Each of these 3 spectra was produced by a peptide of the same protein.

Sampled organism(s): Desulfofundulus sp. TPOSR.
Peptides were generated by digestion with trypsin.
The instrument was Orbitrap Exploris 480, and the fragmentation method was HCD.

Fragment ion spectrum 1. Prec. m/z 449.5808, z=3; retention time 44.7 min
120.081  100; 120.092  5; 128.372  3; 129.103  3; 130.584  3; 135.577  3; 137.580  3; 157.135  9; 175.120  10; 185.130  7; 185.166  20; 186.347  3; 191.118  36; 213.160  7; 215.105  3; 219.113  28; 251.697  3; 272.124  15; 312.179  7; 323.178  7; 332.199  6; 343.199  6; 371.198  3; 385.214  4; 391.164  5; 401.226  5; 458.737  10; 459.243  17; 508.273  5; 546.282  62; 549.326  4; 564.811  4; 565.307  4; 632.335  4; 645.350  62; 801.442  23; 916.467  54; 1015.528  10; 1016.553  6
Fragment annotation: 175.120 y1 +R, 312.179 y2 +H, 459.243 y3 +F, 645.350 y5 +VS, 323.178 y5 2+, 401.226 y7 2+ +GV, 916.467 y8 +D, 458.737 y8 2+, 1015.528 y9 +V, 508.273 y9 2+, 564.811 y10 2+ +L, 219.113 b2 +FA, 332.199 b3 +L, 801.442 b8, 191.118 a2, 157.135 int. AL-CO, 185.130 int. AL, 185.166 int. LV-CO, 213.160 int. LV, 215.105 int. VD, 272.124 int. VDG, 343.199 int. GVVS, 120.081 imm. F
Putative peptide: FALVDGVVSFHR
Posterior probability: 99%
Other possibilities: none

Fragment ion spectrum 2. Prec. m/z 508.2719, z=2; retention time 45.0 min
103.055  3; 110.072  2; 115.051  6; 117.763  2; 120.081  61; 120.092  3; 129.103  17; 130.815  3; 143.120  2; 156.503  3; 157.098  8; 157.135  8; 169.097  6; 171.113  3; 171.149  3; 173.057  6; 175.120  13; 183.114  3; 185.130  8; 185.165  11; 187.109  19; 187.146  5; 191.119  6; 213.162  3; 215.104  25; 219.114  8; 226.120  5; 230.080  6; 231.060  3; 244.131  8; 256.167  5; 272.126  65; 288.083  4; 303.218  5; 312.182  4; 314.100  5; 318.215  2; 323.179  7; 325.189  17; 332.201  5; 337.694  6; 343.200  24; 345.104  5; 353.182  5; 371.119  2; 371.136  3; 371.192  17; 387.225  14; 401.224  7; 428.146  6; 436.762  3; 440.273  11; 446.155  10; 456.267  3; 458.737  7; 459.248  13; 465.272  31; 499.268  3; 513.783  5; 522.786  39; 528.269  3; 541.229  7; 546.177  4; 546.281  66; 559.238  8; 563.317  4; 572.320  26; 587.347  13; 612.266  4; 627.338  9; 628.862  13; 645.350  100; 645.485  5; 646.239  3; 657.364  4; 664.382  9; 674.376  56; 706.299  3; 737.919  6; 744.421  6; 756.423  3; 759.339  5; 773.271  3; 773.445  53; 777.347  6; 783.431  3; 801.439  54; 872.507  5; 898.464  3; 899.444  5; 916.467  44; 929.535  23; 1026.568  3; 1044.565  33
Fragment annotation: 175.120 y1 +R, 312.182 y2 +H, 459.248 y3 +F, 546.281 y4 +S, 645.350 y5 +V, 323.179 y5 2+, 744.421 y6 +V, 801.439 y7 +G, 401.224 y7 2+, 916.467 y8 +D, 458.737 y8 2+, 215.104 b2 +VD, 272.126 b3 +G, 371.192 b4 +V, 528.269 y4-H2O, 627.338 y5-H2O, 783.431 y7-H2O, 898.464 y8-H2O, 899.444 y8-NH3, 353.182 b4-H2O, 187.109 a2, 244.131 a3, 343.200 a4, 499.268 precursor-H2O 2+, 129.103 int. GV-CO, 157.098 int. GV, 173.057 int. DG, 256.167 int. GVV, 110.072 imm. H, 120.081 imm. F
Putative peptide: VDGVVSFHR
Posterior probability: 99%
Other possibilities: none

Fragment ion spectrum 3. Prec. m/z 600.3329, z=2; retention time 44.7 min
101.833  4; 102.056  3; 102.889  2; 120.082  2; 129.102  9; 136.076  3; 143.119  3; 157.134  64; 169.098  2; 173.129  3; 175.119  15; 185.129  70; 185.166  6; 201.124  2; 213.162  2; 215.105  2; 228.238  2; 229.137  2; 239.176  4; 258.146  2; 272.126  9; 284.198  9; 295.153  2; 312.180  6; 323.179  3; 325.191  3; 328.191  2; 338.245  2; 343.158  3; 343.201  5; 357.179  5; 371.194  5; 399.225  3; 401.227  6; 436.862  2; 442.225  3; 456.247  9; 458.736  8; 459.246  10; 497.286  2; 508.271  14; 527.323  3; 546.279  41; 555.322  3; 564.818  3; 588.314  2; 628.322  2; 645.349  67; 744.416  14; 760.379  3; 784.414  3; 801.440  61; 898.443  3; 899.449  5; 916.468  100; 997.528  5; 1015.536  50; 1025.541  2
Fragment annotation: 175.119 y1 +R, 312.180 y2 +H, 459.246 y3 +F, 546.279 y4 +S, 645.349 y5 +V, 323.179 y5 2+, 744.416 y6 +V, 801.440 y7 +G, 401.227 y7 2+, 916.468 y8 +D, 458.736 y8 2+, 1015.536 y9 +V, 508.271 y9 2+, 564.818 y10 2+ +L, 185.129 b2 +AL, 284.198 b3 +V, 399.225 b4 +D, 456.247 b5 +G, 555.322 b6 +V, 1025.541 b10, 295.153 y2-NH3, 442.225 y3-NH3, 628.322 y5-NH3, 784.414 y7-NH3, 899.449 y8-NH3, 997.528 y9-H2O, 157.134 a2, 527.323 a6, 185.166 int. LV-CO, 213.162 int. LV, 215.105 int. VD, 272.126 int. VDG, 343.201 int. GVVS, 371.194 int. VDGV, 120.082 imm. F
Putative peptide: ALVDGVVSFHR
Posterior probability: 99%
Other possibilities: none

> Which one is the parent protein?
Large ribosomal subunit protein bL27 (rpmA, A0A1M6FIC6, Desulfofundulus thermosubterraneus).

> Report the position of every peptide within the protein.
FALVDGVVSFHR (60-71), ALVDGVVSFHR (61-71), VDGVVSFHR (63-71).

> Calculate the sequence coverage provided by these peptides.
Residues covered: 12; residues in the protein: 89; coverage: 13%.